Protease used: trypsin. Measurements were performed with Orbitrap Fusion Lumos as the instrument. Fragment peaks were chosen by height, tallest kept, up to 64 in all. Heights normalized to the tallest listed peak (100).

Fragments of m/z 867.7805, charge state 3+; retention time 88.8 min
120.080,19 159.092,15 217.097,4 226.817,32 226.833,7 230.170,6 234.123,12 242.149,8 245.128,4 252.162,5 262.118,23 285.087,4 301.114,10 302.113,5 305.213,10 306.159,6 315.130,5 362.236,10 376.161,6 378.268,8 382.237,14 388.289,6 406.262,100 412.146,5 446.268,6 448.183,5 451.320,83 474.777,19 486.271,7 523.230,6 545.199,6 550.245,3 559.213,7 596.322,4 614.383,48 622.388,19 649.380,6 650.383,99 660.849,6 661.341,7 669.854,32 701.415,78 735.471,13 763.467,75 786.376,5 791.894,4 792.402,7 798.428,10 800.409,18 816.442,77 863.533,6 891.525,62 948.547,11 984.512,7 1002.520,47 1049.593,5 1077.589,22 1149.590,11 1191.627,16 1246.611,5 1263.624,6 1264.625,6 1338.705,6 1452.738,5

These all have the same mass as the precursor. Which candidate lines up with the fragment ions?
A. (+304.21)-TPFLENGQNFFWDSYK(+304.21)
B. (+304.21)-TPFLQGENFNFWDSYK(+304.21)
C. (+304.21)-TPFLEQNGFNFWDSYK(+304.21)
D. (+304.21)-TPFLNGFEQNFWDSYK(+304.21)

The peptide is (+304.21)-TPFLQGENFNFWDSYK(+304.21) (B). The number of matched b and y ions is 11 for A, 16 for B, 13 for C and 12 for D.

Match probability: 99%
Matched peaks:
ion	m/z
F immonium	120.080
W immonium	159.092
internal NF-CO	234.123
internal LQ	242.149
internal PF	245.128
internal NF	262.118
internal GEN	301.114
internal WD	302.113
intact tag	305.213
internal QGE	315.130
internal NFN	376.161
a1	378.268
b1	406.262
internal GENF	448.183
y1	451.320
internal PFLQ	486.271
internal NFNF	523.230
y2	614.383
a3	622.388
b3	650.383
y3	701.415
a4	735.471
b4	763.467
y4-H2O	798.428
y4	816.442
a5	863.533
b5	891.525
b6	948.547
y5-H2O	984.512
y5	1002.520
a7	1049.593
b7	1077.589
y6	1149.590
b8	1191.627
y7-NH3	1246.611
y7	1263.624
y7 isotope	1264.625
b9	1338.705
b10	1452.738